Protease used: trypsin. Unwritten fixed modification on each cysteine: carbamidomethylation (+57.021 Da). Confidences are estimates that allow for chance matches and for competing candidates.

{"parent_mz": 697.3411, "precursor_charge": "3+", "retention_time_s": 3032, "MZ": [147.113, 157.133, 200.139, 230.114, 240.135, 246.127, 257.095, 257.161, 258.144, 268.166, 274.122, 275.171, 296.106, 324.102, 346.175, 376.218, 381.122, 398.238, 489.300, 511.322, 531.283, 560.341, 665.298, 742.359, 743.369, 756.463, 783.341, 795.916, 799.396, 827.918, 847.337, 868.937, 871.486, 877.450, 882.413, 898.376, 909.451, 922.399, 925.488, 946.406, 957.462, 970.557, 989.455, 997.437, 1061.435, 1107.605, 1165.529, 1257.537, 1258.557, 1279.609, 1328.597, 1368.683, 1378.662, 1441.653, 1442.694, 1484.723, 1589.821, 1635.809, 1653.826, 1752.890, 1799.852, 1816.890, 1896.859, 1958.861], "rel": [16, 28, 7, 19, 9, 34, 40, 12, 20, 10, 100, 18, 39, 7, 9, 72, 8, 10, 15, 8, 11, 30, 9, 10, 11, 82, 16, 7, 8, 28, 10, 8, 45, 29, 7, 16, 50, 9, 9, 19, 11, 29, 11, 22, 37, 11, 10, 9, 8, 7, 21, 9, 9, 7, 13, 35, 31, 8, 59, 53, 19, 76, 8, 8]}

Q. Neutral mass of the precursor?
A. 2089.001 Da, which is the difference m/z − 1.00728 multiplied by 3.

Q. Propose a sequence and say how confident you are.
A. LCYGLDM[Oxidation]NHVDPVAITQK, 0.99

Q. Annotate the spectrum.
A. 147.11 = y1, 275.17 = y2, 376.22 = y3, 489.30 = y4, 560.34 = y5, 756.46 = y7, 871.49 = y8, 970.56 = y9, 1107.61 = y10, 1368.68 = y12, 742.36 = y13^2, 1653.83 = y15, 1816.89 = y16, 274.12 = b2, 257.16 = y2-H2O, 258.14 = y2-NH3, 1589.82 = y15-CH4SO, 1635.81 = y15-H2O, 1752.89 = y16-CH4SO, 1799.85 = y16-NH3, 246.13 = a2, 230.11 = int TQ, 268.17 = int PVA, 296.11 = int CY-CO, 324.10 = int CY, 381.12 = int CYG

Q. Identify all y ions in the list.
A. y1, y2, y3, y4, y5, y7, y8, y9, y10, y12, y13, y15 and y16.

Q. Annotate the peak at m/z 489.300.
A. The annotation at m/z 489.300 is y4, which stands for the last 4 residues (ITQK), charge 1+.

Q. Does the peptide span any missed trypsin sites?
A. Missed sites: 0.